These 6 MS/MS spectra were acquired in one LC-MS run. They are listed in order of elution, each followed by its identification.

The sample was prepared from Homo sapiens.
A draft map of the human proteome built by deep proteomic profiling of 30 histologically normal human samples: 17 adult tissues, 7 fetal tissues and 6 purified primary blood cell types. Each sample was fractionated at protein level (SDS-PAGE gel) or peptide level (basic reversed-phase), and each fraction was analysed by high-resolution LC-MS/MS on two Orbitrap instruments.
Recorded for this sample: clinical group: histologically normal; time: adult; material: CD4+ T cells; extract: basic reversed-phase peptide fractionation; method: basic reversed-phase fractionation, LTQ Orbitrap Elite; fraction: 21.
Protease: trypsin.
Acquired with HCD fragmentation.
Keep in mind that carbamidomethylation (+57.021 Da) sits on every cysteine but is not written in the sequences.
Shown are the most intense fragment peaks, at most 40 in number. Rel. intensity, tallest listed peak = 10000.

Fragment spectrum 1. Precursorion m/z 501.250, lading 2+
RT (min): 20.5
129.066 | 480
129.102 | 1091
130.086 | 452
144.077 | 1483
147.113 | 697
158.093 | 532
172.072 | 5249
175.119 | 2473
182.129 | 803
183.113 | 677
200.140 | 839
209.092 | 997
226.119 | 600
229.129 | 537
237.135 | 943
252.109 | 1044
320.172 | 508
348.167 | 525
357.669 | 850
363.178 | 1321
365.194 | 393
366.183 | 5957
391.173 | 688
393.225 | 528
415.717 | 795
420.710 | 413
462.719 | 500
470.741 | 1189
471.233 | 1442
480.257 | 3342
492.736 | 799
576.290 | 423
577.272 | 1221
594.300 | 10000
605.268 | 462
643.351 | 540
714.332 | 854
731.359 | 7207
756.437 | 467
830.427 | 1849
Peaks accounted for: {"144.077": "a1", "158.093": "y1-17", "172.072": "b1", "175.119": "y1", "229.129": "y2-17", "237.135": "internal VH", "252.109": "internal HN", "357.669": "y6-17^2+", "366.183": "y6^2+", "391.173": "b3-17", "393.225": "y3", "415.717": "y7^2+", "480.257": "y4", "492.736": "p-17^2+", "576.290": "y5-18", "577.272": "y5-17", "594.300": "y5", "714.332": "y6-17", "731.359": "y6", "830.427": "y7"}
Call: [+43.0058]-QVHNSFAR (99%)
Theoretical neutral mass: 1000.4839 Da; Backbone bonds with an ion: 6 of 7; Taxon: Homo sapiens

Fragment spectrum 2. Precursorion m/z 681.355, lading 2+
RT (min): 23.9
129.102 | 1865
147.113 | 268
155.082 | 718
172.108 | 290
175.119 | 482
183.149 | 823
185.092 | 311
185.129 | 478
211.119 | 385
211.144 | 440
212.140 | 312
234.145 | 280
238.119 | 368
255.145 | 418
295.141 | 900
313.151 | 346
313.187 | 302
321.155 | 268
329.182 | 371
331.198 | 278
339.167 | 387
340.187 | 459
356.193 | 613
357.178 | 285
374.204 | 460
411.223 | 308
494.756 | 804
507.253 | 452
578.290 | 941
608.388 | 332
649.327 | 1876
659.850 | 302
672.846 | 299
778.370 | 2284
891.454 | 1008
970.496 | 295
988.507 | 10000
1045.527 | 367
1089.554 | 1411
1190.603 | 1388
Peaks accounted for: {"172.108": "b1", "175.119": "y1", "183.149": "internal PI-28", "211.144": "internal PI", "255.145": "b2-18", "340.187": "internal PIE", "356.193": "b3-18", "357.178": "b3-17", "374.204": "b3", "411.223": "internal PIEA", "494.756": "y10^2+", "507.253": "y5", "578.290": "y6", "649.327": "y7", "672.846": "p-17^2+", "778.370": "y8", "891.454": "y9", "970.496": "y10-18", "988.507": "y10", "1089.554": "y11", "1190.603": "y12"}
Call: [+43.0058]-KTTPIEAASSGTR (99%)
Theoretical neutral mass: 1360.6947 Da; Backbone bonds with an ion: 9 of 12; Taxon: Homo sapiens

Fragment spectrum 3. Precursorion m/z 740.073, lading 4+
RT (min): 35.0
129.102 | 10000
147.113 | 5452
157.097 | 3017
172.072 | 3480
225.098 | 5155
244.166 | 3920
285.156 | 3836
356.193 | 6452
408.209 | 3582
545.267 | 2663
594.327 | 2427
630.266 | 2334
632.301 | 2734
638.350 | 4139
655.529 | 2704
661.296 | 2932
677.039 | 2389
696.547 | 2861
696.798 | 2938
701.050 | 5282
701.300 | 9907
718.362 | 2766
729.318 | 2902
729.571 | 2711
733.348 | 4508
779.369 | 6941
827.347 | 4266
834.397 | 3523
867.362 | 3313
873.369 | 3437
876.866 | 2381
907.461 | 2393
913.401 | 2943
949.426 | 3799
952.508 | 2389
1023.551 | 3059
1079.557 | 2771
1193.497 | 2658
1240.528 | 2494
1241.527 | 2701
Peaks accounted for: {"129.102": "a1", "147.113": "y1", "157.097": "b1", "408.209": "y4", "545.267": "y5", "630.266": "y17^3+", "632.301": "y6", "661.296": "y12^2+", "701.050": "y25^4+", "701.300": "y25^4+ M+1", "733.348": "y7", "827.347": "y22^3+", "834.397": "y8", "867.362": "y16-18^2+", "949.426": "y9", "1193.497": "y11", "1240.528": "y22^2+"}
Call: [+43.0058]-LPSHSFEIDHEDADKDEDTTSHSSSK (90%)
Theoretical neutral mass: 2956.2595 Da; Backbone bonds with an ion: 12 of 25; Taxon: Homo sapiens

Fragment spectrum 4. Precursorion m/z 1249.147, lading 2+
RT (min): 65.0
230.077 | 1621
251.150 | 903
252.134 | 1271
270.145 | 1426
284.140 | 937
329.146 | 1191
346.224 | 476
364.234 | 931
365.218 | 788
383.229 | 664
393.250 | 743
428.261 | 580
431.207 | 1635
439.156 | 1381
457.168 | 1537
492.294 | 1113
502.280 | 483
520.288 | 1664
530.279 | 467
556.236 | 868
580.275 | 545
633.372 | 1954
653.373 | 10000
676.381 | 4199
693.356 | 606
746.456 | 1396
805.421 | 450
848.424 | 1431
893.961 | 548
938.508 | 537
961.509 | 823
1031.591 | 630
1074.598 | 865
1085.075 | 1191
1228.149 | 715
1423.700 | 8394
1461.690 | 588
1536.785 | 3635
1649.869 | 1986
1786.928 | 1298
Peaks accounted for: {"230.077": "b2", "251.150": "internal LH", "252.134": "internal PAT-18", "270.145": "internal PAT", "329.146": "b3", "364.234": "internal LHL", "365.218": "internal PAPV", "383.229": "internal PATL", "428.261": "y4", "520.288": "internal PATLH", "580.275": "b6-18", "633.372": "internal PATLHL", "653.373": "y7", "693.356": "b7-18", "848.424": "b8", "893.961": "y17^2+", "938.508": "y10", "961.509": "b9", "1074.598": "b10", "1085.075": "y21^2+", "1423.700": "y14", "1536.785": "y15", "1649.869": "y16", "1786.928": "y17"}
Call: [+43.0058]-DAVPATLHLLPCEVAVDGPAPVGR (90%)
Theoretical neutral mass: 2496.2795 Da; Backbone bonds with an ion: 9 of 23; Taxon: Homo sapiens

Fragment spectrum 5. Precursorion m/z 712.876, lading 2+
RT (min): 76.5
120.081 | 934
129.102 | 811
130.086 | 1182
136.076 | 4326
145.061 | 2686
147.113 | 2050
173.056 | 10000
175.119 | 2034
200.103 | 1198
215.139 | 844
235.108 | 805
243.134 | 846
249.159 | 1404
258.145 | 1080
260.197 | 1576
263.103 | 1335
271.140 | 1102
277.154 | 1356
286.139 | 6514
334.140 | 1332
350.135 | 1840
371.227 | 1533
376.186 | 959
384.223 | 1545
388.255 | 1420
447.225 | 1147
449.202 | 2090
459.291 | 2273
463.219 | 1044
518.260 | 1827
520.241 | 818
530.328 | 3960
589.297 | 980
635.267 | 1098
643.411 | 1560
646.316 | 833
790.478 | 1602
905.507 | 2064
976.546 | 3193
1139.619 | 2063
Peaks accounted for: {"120.081": "imm(F)", "129.102": "y1-18", "130.086": "y1-17", "136.076": "imm(Y)", "145.061": "a1", "147.113": "y1", "173.056": "b1", "200.103": "internal AQ", "235.108": "internal YA", "249.159": "internal LY-28", "258.145": "a2", "260.197": "y2", "263.103": "internal DF", "271.140": "internal AAQ", "277.154": "internal LY", "286.139": "b2", "334.140": "internal ADF", "350.135": "internal YAD", "371.227": "y3-17", "376.186": "internal DFI", "384.223": "internal IAAQ", "388.255": "y3", "447.225": "internal ADFI", "449.202": "b3", "459.291": "y4", "463.219": "internal LYAD", "520.241": "b4", "530.328": "y5", "635.267": "b5", "643.411": "y6", "790.478": "y7", "905.507": "y8", "976.546": "y9", "1139.619": "y10"}
Call: [+43.0058]-ELYADFIAAQIK (99%)
Theoretical neutral mass: 1423.7347 Da; Backbone bonds with an ion: 11 of 11; Taxon: Homo sapiens

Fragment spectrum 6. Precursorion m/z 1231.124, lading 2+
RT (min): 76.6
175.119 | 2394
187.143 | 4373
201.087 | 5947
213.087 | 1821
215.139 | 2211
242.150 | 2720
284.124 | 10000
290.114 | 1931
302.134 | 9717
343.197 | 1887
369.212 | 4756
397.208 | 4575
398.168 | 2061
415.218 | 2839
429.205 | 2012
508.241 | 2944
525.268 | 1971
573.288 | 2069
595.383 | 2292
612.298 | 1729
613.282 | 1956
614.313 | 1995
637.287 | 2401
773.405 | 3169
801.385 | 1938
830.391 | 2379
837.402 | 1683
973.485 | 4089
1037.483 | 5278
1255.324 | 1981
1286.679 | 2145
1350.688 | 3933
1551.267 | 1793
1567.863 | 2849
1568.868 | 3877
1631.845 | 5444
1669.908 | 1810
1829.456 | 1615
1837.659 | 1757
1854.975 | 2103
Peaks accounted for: {"187.143": "internal TI-28", "201.087": "b2", "215.139": "internal TI", "242.150": "internal IQ", "284.124": "b3-18", "302.134": "b3", "343.197": "internal TIQ", "369.212": "internal PALS", "397.208": "b4-18", "415.218": "b4", "508.241": "y4", "525.268": "b5-18", "573.288": "y5-64", "595.383": "internal PALSLI", "614.313": "b6", "637.287": "y5", "773.405": "y7-64", "830.391": "b8", "837.402": "y7", "973.485": "y9-64", "1037.483": "y9", "1286.679": "y12-64", "1350.688": "y12", "1567.863": "y15-64", "1568.868": "y15-64 M+1", "1631.845": "y15", "1854.975": "y18-64"}
Call: AETIQADTPALSLIAETVEDM[+15.9949]VK (90%)
Theoretical neutral mass: 2460.2305 Da; Backbone bonds with an ion: 10 of 22; Taxon: Homo sapiens